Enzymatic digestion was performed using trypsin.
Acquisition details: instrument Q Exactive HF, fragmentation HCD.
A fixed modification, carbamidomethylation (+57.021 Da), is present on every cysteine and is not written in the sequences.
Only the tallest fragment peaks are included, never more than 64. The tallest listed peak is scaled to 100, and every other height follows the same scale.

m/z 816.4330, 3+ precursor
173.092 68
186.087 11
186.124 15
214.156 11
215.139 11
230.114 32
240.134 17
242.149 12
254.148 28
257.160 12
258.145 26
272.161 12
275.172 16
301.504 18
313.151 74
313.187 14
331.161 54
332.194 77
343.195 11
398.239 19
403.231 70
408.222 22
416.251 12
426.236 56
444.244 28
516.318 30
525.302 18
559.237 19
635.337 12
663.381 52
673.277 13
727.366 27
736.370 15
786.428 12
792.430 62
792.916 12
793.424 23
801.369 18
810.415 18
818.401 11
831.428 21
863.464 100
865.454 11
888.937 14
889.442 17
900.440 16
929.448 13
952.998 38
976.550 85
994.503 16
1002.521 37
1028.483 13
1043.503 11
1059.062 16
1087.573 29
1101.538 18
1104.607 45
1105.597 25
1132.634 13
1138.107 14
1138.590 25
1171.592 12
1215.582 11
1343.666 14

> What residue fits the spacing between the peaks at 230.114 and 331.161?
The separation is 101.047, consistent with threonine (T) at residue mass 101.048.

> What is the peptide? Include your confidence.
TAGTIVKDEGEGGKQLAEFLAGQK - high, 99%

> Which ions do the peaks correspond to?
- 275.172: y2
- 332.194: y3
- 403.231: y4
- 516.318: y5
- 663.381: y6
- 792.430: y7
- 863.464: y8
- 976.550: y9
- 1104.607: y10
- 831.428: y16²⁺
- 888.937: y17²⁺
- 952.998: y18²⁺
- 1002.521: y19²⁺
- 1059.062: y20²⁺
- 1138.107: y22²⁺
- 173.092: b2
- 230.114: b3
- 331.161: b4
- 444.244: b5
- 786.428: b8
- 1101.538: b11
- 1215.582: b13
- 1343.666: b14
- 736.370: b15²⁺
- 792.916: b16²⁺
- 257.160: y2-H2O
- 258.145: y2-NH3
- 1087.573: y10-NH3
- 313.151: b4-H2O
- 426.236: b5-H2O
- 525.302: b6-H2O
- 727.366: b15-H2O²⁺
- 416.251: a5
- 810.415: parent-H2O³⁺
- 186.087: int GQ
- 186.124: int GK
- 214.156: int QL-CO
- 215.139: int TI
- 242.149: int QL
- 254.148: int GTI-H2O
- 272.161: int GTI
- 313.187: int QLA
- 343.195: int VKD
- 793.424: b16²⁺ 13C
- 889.442: y17²⁺ 13C

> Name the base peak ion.
Ion: y8. m/z: 863.464. Corresponds to the last 8 residues (AEFLAGQK), charge 1+.

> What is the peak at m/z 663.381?
The ion y6 gives the peak at m/z 663.381; it corresponds to the last 6 residues (FLAGQK), charge 1+.

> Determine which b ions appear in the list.
b2, b3, b4, b5, b8, b11, b13, b14, b15 and b16.

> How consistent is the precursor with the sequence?
Against the calculated m/z of 816.4307, the error is +2.8 ppm.